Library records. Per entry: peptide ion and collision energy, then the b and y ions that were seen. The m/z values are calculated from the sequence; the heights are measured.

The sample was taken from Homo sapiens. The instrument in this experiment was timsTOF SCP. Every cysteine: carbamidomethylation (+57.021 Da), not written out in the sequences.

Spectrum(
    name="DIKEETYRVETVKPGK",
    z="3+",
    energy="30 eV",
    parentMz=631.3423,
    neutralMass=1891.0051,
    mz=[301.187, 486.256, 615.298, 703.886, 758.441, 768.407, 796.420, 832.454, 857.509],
    intensity=[100.0, 85.4, 52.8, 51.2, 32.5, 98.4, 43.9, 85.4, 39.8],
    ann=["y3", "b4", "b5", "y12²⁺", "y7", "y13²⁺", "b13²⁺", "y14²⁺", "y8"]
)

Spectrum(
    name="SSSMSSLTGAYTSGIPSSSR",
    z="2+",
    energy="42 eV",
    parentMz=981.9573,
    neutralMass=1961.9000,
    mz=[480.176, 533.268, 567.208, 680.292, 703.373, 891.453, 1054.516, 1173.509, 1182.575],
    intensity=[69.6, 69.6, 8.8, 70.6, 100.0, 95.1, 62.7, 82.4, 50.0],
    ann=["b5", "y5", "b6", "b7", "y7", "y9", "y10", "b12", "y12"]
)

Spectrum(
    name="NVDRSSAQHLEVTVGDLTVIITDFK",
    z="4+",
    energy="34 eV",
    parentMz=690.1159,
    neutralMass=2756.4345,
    mz=[243.127, 294.181, 329.146, 330.159, 368.716, 409.208, 498.236, 510.256, 554.778, 572.279, 619.300, 623.340, 668.834, 711.398, 719.358, 730.348, 736.424, 768.892, 797.403, 835.492, 854.916, 858.406, 911.458, 936.540, 961.982, 1011.516, 1049.624, 1237.592, 1421.789],
    intensity=[52.4, 43.3, 48.1, 21.4, 10.2, 57.2, 93.6, 63.1, 43.8, 32.1, 48.7, 61.5, 55.1, 19.8, 72.7, 29.4, 100.0, 76.5, 30.0, 23.5, 83.4, 34.2, 41.7, 23.0, 58.8, 64.2, 24.6, 32.6, 42.2],
    ann=["b4²⁺", "y2", "b3", "b6²⁺", "y6²⁺", "y3", "b9²⁺", "y4", "b10²⁺", "b5", "b11²⁺", "y5", "b12²⁺", "y13²⁺", "b13²⁺", "b7", "y6", "b14²⁺", "b15²⁺", "y7", "b16²⁺", "b8", "b17²⁺", "y8", "b18²⁺", "b19²⁺", "y9", "b11", "y13"]
)

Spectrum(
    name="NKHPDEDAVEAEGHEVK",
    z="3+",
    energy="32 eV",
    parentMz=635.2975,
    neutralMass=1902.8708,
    mz=[246.181, 349.677, 375.224, 380.204, 385.196, 418.680, 449.717, 454.199, 499.251, 503.733, 512.283, 534.770, 568.254, 569.304, 592.284, 603.773, 698.347, 721.326, 762.844, 769.384, 829.856, 831.374, 836.353, 895.421, 898.427, 907.390, 997.495, 1006.459],
    intensity=[44.9, 72.3, 42.7, 56.0, 63.9, 59.9, 54.2, 100.0, 26.0, 62.1, 31.7, 56.4, 52.4, 60.4, 26.0, 30.8, 35.7, 26.4, 33.5, 75.8, 57.3, 38.8, 27.3, 24.2, 35.7, 33.5, 19.4, 19.8],
    ann=["y2", "y6²⁺", "y3", "b3", "y7²⁺", "b7²⁺", "y8²⁺", "b8²⁺", "y9²⁺", "b9²⁺", "y4", "y10²⁺", "b10²⁺", "y5", "b5", "b11²⁺", "y6", "b6", "y14²⁺", "y7", "b15²⁺", "y15²⁺", "b7", "y16²⁺", "y8", "b8", "y9", "b9"]
)

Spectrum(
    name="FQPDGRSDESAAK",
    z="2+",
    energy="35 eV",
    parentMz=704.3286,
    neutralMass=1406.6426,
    mz=[276.134, 376.219, 707.321, 903.396, 1119.470, 1132.523],
    intensity=[86.9, 100.0, 27.6, 11.8, 60.5, 80.3],
    ann=["b2", "y4", "y7", "b8", "b10", "y11"]
)